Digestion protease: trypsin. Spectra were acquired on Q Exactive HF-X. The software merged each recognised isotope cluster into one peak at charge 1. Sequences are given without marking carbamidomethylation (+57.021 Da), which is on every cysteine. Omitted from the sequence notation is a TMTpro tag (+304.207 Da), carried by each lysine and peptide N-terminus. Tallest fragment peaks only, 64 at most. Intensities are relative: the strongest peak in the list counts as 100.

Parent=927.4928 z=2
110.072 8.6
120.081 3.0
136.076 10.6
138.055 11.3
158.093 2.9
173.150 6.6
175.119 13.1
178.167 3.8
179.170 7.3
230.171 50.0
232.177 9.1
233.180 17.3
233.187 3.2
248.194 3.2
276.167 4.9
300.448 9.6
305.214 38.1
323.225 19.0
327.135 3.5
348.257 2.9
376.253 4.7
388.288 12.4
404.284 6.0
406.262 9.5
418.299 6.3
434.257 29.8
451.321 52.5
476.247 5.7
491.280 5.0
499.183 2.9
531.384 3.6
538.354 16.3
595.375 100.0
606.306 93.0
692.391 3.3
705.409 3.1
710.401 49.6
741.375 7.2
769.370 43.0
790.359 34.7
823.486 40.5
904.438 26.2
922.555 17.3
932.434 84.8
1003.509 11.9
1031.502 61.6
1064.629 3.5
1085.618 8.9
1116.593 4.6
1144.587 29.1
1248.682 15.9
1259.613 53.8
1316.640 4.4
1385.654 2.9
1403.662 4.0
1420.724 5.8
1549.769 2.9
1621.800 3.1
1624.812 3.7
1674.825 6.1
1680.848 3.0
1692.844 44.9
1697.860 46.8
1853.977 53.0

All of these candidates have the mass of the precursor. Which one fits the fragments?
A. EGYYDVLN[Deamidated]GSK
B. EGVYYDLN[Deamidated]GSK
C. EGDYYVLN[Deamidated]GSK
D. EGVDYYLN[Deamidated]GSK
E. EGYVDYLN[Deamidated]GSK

Candidate C: EGDYYVLN[Deamidated]GSK. Matched b and y ions: 15 for A, 13 for B, 19 for C, 13 for D and 13 for E.

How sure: firm, 99%
Fragment ions: Imm-Y = 136.076; intact tag = 305.214; int(YY) = 327.135; a1 = 406.262; b1 = 434.257; y1 = 451.321; b2 = 491.280; int(GDYY) = 499.183; y2 = 538.354; y3 = 595.375; b3 = 606.306; y4-H2O = 692.391; y4 = 710.401; a4 = 741.375; b4 = 769.370; y5 = 823.486; a5 = 904.438; y6 = 922.555; b5 = 932.434; a6 = 1003.509; b6 = 1031.502; y7 = 1085.618; a7 = 1116.593; b7 = 1144.587; y8 = 1248.682; b8 = 1259.613; b9 = 1316.640; b10-H2O = 1385.654; b10 = 1403.662; y10 = 1420.724; p = 1853.977